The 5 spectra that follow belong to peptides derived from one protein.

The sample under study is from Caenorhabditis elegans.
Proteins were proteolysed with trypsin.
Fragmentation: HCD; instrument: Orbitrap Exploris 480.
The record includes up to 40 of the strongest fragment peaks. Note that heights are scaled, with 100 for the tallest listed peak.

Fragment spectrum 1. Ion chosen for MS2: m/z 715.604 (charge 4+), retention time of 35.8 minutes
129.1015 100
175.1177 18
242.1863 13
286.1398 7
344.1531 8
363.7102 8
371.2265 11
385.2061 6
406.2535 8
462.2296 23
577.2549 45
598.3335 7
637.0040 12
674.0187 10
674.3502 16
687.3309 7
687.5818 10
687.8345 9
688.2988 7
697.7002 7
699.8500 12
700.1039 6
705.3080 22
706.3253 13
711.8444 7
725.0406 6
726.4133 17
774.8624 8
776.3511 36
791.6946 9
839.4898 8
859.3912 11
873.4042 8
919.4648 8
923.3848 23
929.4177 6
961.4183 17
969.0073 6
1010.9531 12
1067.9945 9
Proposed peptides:
1. IKEVQQLVDEEHKNFVM[Oxidation]AQDTADR - secure
Labelled peaks:
  175.1177 y1
  462.2296 y4
  577.2549 y5
  705.3080 y6
  776.3511 y7
  923.3848 y8
  706.3253 y12++
  774.8624 y13++
  961.4183 y16++
  1010.9531 y17++
  873.4042 y22+++
  687.3309 y23++++
  242.1863 b2
  371.2265 b3
  726.4133 b6
  363.7102 b6++
  839.4898 b7
  919.4648 b15++
  969.0073 b16++
  344.1531 y3-NH3
  859.3912 y8-CH4SO
  929.4177 y16-CH4SO++
  687.5818 y23++++ 13C
  687.8345 y23++++ 13C2

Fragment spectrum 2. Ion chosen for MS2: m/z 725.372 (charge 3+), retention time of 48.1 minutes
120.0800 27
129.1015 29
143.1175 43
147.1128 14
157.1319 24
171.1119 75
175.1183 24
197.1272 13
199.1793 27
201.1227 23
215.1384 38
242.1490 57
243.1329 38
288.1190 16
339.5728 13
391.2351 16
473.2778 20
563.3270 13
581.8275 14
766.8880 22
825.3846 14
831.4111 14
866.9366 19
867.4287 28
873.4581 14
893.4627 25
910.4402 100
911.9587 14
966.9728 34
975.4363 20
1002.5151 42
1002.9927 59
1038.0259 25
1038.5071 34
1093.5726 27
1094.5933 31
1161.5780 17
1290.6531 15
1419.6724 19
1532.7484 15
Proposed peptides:
1. VAALSAELEEC[Carbamidomethyl]KTALDNAIR - secure
Labelled peaks:
  175.1183 y1
  473.2778 y4
  1290.6531 y11
  1419.6724 y12
  1532.7484 y13
  766.8880 y13++
  831.4111 y14++
  866.9366 y15++
  910.4402 y16++
  966.9728 y17++
  1002.5151 y18++
  1038.0259 y19++
  171.1119 b2
  242.1490 b3
  143.1175 a2
  201.1227 internal LS
  215.1384 internal EL-CO
  243.1329 internal EL
  288.1190 internal SAE

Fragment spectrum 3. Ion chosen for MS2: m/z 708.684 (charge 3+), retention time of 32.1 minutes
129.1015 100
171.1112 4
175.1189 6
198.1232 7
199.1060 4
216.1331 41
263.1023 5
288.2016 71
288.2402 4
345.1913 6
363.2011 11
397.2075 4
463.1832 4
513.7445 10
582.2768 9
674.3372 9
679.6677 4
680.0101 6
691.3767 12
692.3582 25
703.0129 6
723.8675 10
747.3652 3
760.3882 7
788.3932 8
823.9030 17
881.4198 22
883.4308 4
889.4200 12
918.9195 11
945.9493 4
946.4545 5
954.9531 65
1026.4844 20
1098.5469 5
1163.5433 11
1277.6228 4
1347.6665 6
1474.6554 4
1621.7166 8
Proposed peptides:
1. SKFDAEVALHHEEVEDLR - secure
Labelled peaks:
  175.1189 y1
  288.2016 y2
  760.3882 y6
  889.4200 y7
  1026.4844 y8
  513.7445 y8++
  1163.5433 y9
  582.2768 y9++
  1347.6665 y11
  674.3372 y11++
  723.8675 y12++
  788.3932 y13++
  823.9030 y14++
  881.4198 y15++
  954.9531 y16++
  679.6677 y17+++
  216.1331 b2
  363.2011 b3
  1098.5469 b10
  747.3652 b13++
  918.9195 b16++
  945.9493 y16-H2O++
  946.4545 y16-NH3++
  198.1232 b2-H2O
  199.1060 b2-NH3
  345.1913 b3-H2O
  703.0129 precursor-NH3+++
  171.1112 internal VA
  263.1023 internal FD
  463.1832 internal FDAE

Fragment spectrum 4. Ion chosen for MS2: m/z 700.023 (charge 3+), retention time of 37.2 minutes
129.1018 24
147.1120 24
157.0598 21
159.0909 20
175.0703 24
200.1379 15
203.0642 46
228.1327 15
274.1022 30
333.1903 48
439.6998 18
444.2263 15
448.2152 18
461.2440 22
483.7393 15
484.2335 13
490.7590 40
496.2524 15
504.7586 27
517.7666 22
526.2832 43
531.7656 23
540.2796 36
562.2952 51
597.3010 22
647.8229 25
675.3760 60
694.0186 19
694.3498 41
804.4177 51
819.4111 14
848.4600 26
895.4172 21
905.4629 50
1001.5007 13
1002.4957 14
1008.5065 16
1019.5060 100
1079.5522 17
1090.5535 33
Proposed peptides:
1. SDAEHKLNLANTEITQWK - secure
Labelled peaks:
  147.1120 y1
  333.1903 y2
  461.2440 y3
  562.2952 y4
  675.3760 y5
  804.4177 y6
  905.4629 y7
  1019.5060 y8
  1090.5535 y9
  848.4600 y14++
  203.0642 b2
  274.1022 b3
  895.4172 b8
  448.2152 b8++
  1008.5065 b9
  504.7586 b9++
  1079.5522 b10
  540.2796 b10++
  597.3010 b11++
  647.8229 b12++
  819.4111 b15++
  129.1018 y1-H2O
  444.2263 y3-NH3
  1001.5007 y8-H2O
  1002.4957 y8-NH3
  439.6998 b8-NH3++
  496.2524 b9-NH3++
  531.7656 b10-NH3++
  175.0703 a2
  694.0186 precursor-H2O+++
  694.3498 precursor-NH3+++
  200.1379 internal LN-CO
  228.1327 internal LN
  159.0909 Imm-W

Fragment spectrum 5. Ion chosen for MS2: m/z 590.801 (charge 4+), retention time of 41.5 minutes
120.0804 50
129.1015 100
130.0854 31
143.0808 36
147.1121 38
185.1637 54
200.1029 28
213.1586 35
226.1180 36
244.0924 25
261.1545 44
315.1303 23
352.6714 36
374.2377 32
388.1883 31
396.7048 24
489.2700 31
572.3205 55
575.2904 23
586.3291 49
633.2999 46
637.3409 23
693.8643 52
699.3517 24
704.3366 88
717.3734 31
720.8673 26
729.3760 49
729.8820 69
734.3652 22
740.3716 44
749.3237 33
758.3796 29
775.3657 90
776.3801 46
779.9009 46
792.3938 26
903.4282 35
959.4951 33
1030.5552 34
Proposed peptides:
1. AAERFEAQANELANKVEDLNK - secure
Labelled peaks:
  147.1121 y1
  261.1545 y2
  374.2377 y3
  489.2700 y4
  717.3734 y6
  1030.5552 y9
  572.3205 y10++
  693.8643 y12++
  729.3760 y13++
  143.0808 b2
  575.2904 b5
  704.3366 b6
  352.6714 b6++
  775.3657 b7
  388.1883 b7++
  903.4282 b8
  129.1015 y1-H2O
  130.0854 y1-NH3
  720.8673 y13-NH3++
  200.1029 internal AQ
  244.0924 internal NE
  315.1303 internal ANE
  120.0804 Imm-F
  729.8820 y13++ 13C

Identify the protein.
Paramyosin (unc-15, P10567).

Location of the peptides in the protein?
AAERFEAQANELANKVEDLNK (175-195), SDAEHKLNLANTEITQWK (282-299), SKFDAEVALHHEEVEDLR (300-317), VAALSAELEECKTALDNAIR (606-625), IKEVQQLVDEEHKNFVMAQDTADR (775-798).

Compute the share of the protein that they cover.
12%, that is 101 of 872 residues.